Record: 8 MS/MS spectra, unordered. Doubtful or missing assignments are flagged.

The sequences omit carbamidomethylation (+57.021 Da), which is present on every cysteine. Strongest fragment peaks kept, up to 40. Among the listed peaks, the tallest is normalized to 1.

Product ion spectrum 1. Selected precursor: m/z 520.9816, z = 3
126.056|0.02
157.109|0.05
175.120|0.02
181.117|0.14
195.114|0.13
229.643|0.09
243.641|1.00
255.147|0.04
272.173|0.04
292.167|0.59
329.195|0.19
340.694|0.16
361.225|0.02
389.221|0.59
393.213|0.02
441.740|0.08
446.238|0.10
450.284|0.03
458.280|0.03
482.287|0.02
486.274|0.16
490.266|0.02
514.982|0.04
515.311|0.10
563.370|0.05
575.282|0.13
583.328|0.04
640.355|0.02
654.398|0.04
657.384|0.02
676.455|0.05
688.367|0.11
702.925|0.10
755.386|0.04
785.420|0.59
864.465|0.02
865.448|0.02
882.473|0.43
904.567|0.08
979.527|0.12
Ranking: {"RPPVILLDSAARPR": "99%"}
Modifications: none | Theoretical neutral mass: 1559.9260 Da | Order not fixed by the main ion series: P3-V4, L7-D8, S9-R12
Ion assignments: 329.20 [y6^2]; 515.31 [parent-NH3^3]; 702.93 [y13^2]; 904.57 [b8]; 563.37 [b5]; 157.11 [y1-H2O]; 676.46 [b6]; 255.15 [y2-NH3]; 654.40 [y12^2]; 272.17 [y2]; 514.98 [parent-H2O^3]; 755.39 [y7-NH3]; 450.28 [b4]; 175.12 [y1]; 640.36 [y6-NH3]; 482.29 [y4-NH3]; 657.38 [y6]

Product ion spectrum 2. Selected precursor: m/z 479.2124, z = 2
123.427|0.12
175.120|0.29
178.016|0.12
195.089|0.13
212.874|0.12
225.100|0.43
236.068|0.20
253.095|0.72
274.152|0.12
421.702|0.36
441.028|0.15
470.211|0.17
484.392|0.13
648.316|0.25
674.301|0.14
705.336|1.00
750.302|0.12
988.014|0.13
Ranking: {"DHGTAWDR": "99%"}
Modifications: none | Theoretical neutral mass: 956.4100 Da | Species: Trichoplusia ni | Order not fixed by the main ion series: T4-D7
Ion assignments: 705.34 [y6]; 253.10 [b2]; 225.10 [a2]; 421.70 [y7^2]; 175.12 [y1]; 648.32 [y5]; 470.21 [parent-H2O^2]; 195.09 [internal HG]

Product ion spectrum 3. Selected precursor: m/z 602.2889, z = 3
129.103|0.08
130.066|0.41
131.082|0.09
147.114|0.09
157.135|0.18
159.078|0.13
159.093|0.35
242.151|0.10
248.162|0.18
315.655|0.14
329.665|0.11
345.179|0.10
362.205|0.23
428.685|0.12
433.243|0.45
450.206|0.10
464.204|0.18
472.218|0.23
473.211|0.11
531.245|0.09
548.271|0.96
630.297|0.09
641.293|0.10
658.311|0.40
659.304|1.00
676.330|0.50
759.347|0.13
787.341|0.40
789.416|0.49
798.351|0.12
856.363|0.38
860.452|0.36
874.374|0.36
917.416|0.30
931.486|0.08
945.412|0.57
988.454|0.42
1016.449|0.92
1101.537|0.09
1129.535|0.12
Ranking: {"ARDEWESAALQNASTR": "85%"}
Modifications: none | Theoretical neutral mass: 1803.8500 Da | Species: Trichoplusia ni | Order not fixed by the main ion series: A1-E4, W5-E6, N12-R16
Ion assignments: 659.30 [y6-NH3]; 548.27 [y5]; 1016.45 [b9]; 945.41 [b8]; 676.33 [y6]; 789.42 [y7]; 988.45 [a9]; 787.34 [b6]; 856.36 [b7-H2O]; 860.45 [y8]; 874.37 [b7]; 159.09 [immonium W]; 917.42 [a8]; 472.22 [b4]; 464.20 [b8-H2O^2]; 159.08 [internal SA]; 759.35 [a6]; 428.69 [b7-H2O^2]; 1129.54 [b10]; 473.21 [b8^2]; 329.67 [y6-H2O^2]; 242.15 [internal LQ]; 1101.54 [a10]; 131.08 [internal SA-CO]; 531.25 [y5-NH3]; 931.49 [y9]

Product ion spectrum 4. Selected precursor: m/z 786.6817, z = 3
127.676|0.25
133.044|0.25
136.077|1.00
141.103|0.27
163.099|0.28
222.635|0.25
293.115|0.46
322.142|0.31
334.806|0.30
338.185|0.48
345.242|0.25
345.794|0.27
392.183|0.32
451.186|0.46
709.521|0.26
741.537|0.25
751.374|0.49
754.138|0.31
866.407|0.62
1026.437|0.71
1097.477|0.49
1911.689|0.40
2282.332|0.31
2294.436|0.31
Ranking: {"SAYEVLPANDNSACDANEVYR": "90%"}
Modifications: only the fixed ones | Theoretical neutral mass: 2357.0230 Da | Species: Trichoplusia ni | Order not fixed by the main ion series: S1-Y3, V5-S12, A16-V19, Y20-R21
Ion assignments: 136.08 [immonium Y]; 1026.44 [y8]; 866.41 [y7]; 751.37 [y6]; 1097.48 [y9]; 338.19 [y2]; 293.12 [internal YE]; 451.19 [b4]; 392.18 [internal YEV]; 322.14 [b3]; 133.04 [immonium C(cam)]

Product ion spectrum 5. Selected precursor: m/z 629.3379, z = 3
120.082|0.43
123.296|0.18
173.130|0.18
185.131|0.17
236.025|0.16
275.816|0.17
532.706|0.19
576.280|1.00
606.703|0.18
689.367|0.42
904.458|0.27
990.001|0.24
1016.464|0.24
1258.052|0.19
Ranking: {"IASIQQIVENTLSQEGR": "90%"}
Modifications: none | Theoretical neutral mass: 1884.9905 Da | Species: Trichoplusia ni | Order not fixed by the main ion series: I1-A2, S3-E9, N10-T11, S13-R17
Ion assignments: 576.28 [y5]; 689.37 [y6]; 904.46 [y8]; 1016.46 [y9-NH3]; 185.13 [b2]

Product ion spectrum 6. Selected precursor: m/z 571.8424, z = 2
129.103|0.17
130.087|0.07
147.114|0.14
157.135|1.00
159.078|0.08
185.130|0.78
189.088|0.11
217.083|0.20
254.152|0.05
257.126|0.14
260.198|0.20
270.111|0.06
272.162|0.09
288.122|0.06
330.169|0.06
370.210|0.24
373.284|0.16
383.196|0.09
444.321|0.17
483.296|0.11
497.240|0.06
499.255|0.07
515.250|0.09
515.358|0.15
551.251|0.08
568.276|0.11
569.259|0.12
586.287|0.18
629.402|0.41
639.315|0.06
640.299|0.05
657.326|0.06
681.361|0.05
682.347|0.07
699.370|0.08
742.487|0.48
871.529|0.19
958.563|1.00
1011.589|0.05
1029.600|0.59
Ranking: {"IASELNAAILK": "99%"}
Modifications: none | Theoretical neutral mass: 1141.6707 Da | Species: Trichoplusia ni | Order not fixed by the main ion series: none
Ion assignments: 958.56 [y9]; 157.14 [a2]; 185.13 [b2]; 1029.60 [y10]; 742.49 [y7]; 629.40 [y6]; 370.21 [internal LNAA]; 260.20 [y2]; 217.08 [internal SE]; 871.53 [y8]; 129.10 [y1-H2O]; 444.32 [y4]; 373.28 [y3]; 515.36 [y5]; 257.13 [internal NAA]; 147.11 [y1]; 189.09 [internal SE-CO]; 272.16 [b3]; 383.20 [b4-H2O]; 699.37 [b7]; 159.08 [internal AS]; 682.35 [b7-NH3]; 130.09 [y1-NH3]; 270.11 [internal ASE-H2O]; 288.12 [internal ASE]; 330.17 [internal SEL]; 1011.59 [y10-H2O]; 254.15 [b3-H2O]; 681.36 [b7-H2O]

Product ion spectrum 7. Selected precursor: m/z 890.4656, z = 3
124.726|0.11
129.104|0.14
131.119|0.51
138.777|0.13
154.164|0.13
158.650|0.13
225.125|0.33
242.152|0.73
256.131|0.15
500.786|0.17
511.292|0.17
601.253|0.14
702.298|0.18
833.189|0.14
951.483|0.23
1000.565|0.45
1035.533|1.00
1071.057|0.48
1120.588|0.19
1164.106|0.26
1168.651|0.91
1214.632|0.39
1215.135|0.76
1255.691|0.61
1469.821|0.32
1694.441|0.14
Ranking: {"LQTSVAPASSEETLSPAPQFDRLPK": "90%"}
Modifications: none | Theoretical neutral mass: 2668.3708 Da | Species: Trichoplusia ni | Order not fixed by the main ion series: L1-Q2, P7-A8, S9-E12, T13-L14, P16-A17, P18-K25
Ion assignments: 1035.53 [y19^2]; 1168.65 [y10]; 1215.14 [y23^2+i]; 242.15 [b2]; 1255.69 [y11]; 1071.06 [y20^2]; 1000.57 [y8]; 1214.63 [y23^2]; 225.13 [b2-NH3]; 1469.82 [y13]; 1164.11 [y22^2]; 951.48 [y17^2]; 1120.59 [y21^2]; 500.79 [y8^2]; 511.29 [b5-H2O]; 256.13 [internal PAS]; 129.10 [y1-H2O]; 601.25 [internal PASSEE]

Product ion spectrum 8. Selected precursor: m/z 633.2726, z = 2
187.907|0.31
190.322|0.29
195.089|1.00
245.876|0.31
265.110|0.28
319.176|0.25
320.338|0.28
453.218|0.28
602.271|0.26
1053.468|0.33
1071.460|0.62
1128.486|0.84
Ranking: {"HGTCVSSTTCR": "60%"}
Ion assignments: 195.09 [b2]; 1128.49 [y10]; 1071.46 [y9]

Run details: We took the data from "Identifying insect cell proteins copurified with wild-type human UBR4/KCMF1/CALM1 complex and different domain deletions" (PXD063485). Species: Trichoplusia ni. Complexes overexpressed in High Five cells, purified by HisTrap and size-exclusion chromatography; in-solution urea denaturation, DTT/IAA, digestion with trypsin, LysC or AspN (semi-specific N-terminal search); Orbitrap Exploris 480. Sample conditions: strain: High Five cells; material: purified recombinant human UBR4/KCMF1/CALM1 complex with copurified insect proteins; extract: HisTrap affinity and size-exclusion purification. Protease for the digest: trypsin. The peptide ions were fragmented by HCD; the mass spectrometer was Orbitrap Exploris 480.